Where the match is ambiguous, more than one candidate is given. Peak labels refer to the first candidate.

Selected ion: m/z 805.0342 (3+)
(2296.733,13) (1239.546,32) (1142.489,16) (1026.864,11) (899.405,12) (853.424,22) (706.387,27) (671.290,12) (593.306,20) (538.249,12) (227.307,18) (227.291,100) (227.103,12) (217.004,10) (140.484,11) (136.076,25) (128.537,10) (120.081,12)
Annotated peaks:
1239.546: y10
706.387: b6
136.076: imm Y
853.424: b7
593.306: b5
1142.489: y9
120.081: imm F
899.405: y7
227.103: PE internal
671.290: y5
538.249: y4-18
Peptide: VHDQILM[Oxidation]YGTPENLDDFC[Methylthio]LK
Match probability: 0.90
Theoretical neutral mass: 2412.0800 Da | Mass error: +0.3 ppm | Backbone bonds with an ion: 7 of 19 | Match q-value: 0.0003

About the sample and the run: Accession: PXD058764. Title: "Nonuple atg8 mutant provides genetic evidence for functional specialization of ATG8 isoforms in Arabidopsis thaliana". Sample species: Arabidopsis thaliana. Sample details: strain: Col-0; material: seedlings, 7-day-old; extract: streptavidin pull-down of biotinylated proteins, on-bead trypsin digest. Digestion protease: trypsin. The measurements used Orbitrap Exploris 480 as the mass spectrometer and HCD for fragmentation.